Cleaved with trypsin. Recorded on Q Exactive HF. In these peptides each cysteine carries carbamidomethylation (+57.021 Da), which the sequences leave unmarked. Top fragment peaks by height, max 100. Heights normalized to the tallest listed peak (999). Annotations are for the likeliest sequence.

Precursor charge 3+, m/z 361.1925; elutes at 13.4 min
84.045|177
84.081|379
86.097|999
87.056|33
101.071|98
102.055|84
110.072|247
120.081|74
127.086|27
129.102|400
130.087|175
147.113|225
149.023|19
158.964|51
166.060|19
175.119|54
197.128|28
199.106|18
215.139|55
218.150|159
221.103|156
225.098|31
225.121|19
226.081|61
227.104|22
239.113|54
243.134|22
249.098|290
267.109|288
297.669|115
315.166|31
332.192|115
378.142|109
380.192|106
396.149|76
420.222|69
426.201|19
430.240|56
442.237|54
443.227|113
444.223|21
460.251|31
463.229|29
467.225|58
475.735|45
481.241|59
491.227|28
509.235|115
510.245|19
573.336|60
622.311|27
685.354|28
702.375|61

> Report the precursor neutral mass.
By the relation M = (m/z − 1.00728) × 3, M is 1080.556 Da.

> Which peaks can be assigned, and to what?
84.045 is imm. E-H2O | 84.081 is imm. K-NH3 | 86.097 is imm. L/I | 87.056 is imm. N | 101.071 is imm. Q | 102.055 is imm. E | 110.072 is imm. H | 129.102 is y1-H2O | 130.087 is y1-NH3 | 147.113 is y1 | 215.139 is a2 | 218.150 is y2 | 225.121 is b2-H2O | 239.113 is EH-CO internal | 243.134 is b2 | 249.098 is EH-H2O internal | 267.109 is EH internal | 315.166 is y3-NH3 | 332.192 is y3 | 378.142 is EHE-H2O internal | 380.192 is b3 | 396.149 is EHE internal | 420.222 is y7++ | 442.237 is y4-H2O | 443.227 is y4-NH3 | 460.251 is y4 | 475.735 is y8-H2O++ | 481.241 is a4 | 491.227 is b4-H2O | 509.235 is b4 | 573.336 is y5 | 622.311 is b5 | 685.354 is y6-NH3 | 702.375 is y6

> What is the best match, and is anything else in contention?
LEHEIQNAK (confidence 0.99)

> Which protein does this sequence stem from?
Integrin beta (DPMN_058426, A0A9D4HFH2), residues 761 to 769.

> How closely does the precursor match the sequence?
Calculated m/z 361.1927 implies an error of -0.6 ppm.